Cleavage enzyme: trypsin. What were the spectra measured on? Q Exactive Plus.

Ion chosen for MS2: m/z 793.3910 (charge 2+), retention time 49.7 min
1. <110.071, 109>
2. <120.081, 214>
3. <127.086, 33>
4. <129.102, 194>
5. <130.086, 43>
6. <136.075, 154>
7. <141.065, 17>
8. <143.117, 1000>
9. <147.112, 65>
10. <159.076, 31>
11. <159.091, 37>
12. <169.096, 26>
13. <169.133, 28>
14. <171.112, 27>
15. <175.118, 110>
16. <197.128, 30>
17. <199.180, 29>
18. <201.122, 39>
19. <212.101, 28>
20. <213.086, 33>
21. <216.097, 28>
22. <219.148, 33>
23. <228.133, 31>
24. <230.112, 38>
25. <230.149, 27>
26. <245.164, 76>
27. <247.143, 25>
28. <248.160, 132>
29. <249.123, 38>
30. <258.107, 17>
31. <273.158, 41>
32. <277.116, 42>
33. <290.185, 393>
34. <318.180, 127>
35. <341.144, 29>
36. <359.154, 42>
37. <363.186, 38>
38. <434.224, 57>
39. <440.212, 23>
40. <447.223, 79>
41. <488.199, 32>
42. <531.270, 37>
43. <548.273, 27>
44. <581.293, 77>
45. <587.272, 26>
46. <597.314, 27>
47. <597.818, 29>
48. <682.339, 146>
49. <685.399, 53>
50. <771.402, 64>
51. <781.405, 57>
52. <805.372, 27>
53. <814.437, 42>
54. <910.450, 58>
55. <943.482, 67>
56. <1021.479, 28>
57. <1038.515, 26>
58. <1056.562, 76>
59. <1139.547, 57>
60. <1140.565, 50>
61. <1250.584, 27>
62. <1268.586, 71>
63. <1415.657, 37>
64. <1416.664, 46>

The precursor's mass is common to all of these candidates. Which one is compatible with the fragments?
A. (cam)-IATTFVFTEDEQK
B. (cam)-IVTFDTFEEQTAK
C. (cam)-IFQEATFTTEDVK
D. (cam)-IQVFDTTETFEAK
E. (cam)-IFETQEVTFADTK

E, i.e. (cam)-IFETQEVTFADTK. A count of matched b and y ions gives 3 for A, 4 for B, 5 for C, 3 for D and 17 for E.

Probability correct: 85%
Annotated peaks: imm F = 120.081; y1-H2O = 129.102; y1-NH3 = 130.086; a1 = 143.117; y1 = 147.112; b1 = 171.112; internal VT = 201.122; internal TQ-H2O = 212.101; internal TQ = 230.112; y2-H2O = 230.149; y2 = 248.160; internal TF = 249.123; internal QE = 258.107; internal FE = 277.116; a2 = 290.185; b2 = 318.180; internal ETQ-H2O = 341.144; internal ETQ = 359.154; y3 = 363.186; y4 = 434.224; b3 = 447.223; internal ETQE = 488.199; b4 = 548.273; y5 = 581.293; y6 = 682.339; y7 = 781.405; b6 = 805.372; y8 = 910.450; y9-NH3 = 1021.479; y9 = 1038.515; y10 = 1139.547; y11-H2O = 1250.584; y11 = 1268.586; y12 = 1415.657; y12+i = 1416.664